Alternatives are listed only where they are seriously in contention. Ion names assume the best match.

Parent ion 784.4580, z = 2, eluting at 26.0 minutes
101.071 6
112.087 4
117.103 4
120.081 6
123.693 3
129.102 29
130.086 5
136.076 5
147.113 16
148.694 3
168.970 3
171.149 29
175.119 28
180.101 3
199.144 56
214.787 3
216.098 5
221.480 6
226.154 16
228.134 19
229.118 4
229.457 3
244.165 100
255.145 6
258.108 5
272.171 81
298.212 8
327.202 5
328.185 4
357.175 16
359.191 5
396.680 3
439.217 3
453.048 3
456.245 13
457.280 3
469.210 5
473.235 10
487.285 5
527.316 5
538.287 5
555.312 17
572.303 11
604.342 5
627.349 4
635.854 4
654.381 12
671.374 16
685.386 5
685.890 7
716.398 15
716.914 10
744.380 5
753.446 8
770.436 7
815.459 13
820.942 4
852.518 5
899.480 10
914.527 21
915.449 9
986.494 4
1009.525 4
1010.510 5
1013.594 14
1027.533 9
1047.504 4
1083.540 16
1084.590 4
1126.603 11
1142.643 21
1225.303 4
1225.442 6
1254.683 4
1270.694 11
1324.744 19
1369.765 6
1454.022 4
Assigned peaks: 147.113 = y1, 244.165 = y2, 359.191 = y3, 487.285 = y4, 716.398 = y6, 815.459 = y7, 914.527 = y8, 1013.594 = y9, 1142.643 = y10, 1270.694 = y11, 635.854 = y11^2, 1369.765 = y12, 685.386 = y12^2, 199.144 = b2, 298.212 = b3, 555.312 = b5, 654.381 = b6, 753.446 = b7, 852.518 = b8, 1324.744 = b12, 129.102 = y1-H2O, 130.086 = y1-NH3, 226.154 = y2-H2O, 538.287 = b5-NH3, 171.149 = a2, 527.316 = a5, 228.134 = VQ internal, 229.118 = EV internal, 258.108 = QE internal, 327.202 = VVQ internal, 328.185 = EVV internal, 357.175 = VQE internal, 456.245 = VVQE internal, 473.235 = TQKD internal, 101.071 = Q immonium, 685.890 = y12^2 M+1
Rank 1: VVVQEVVVTQKDPK
Assignment confidence: very high
Lower-ranked matches: n/a
PTMs: none
Chemical formula: C70H122N18O22
Matched intensity: 62%
Cleavages seen: 11 of 13
Measured neutral mass: 1566.901 Da
Order taken from the database: T9-Q10

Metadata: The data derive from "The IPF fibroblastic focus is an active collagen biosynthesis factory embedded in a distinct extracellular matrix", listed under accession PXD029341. The sample was sourced from Homo sapiens. Cleavage enzyme: trypsin. Fragmentation by HCD; spectra measured on Q Exactive HF.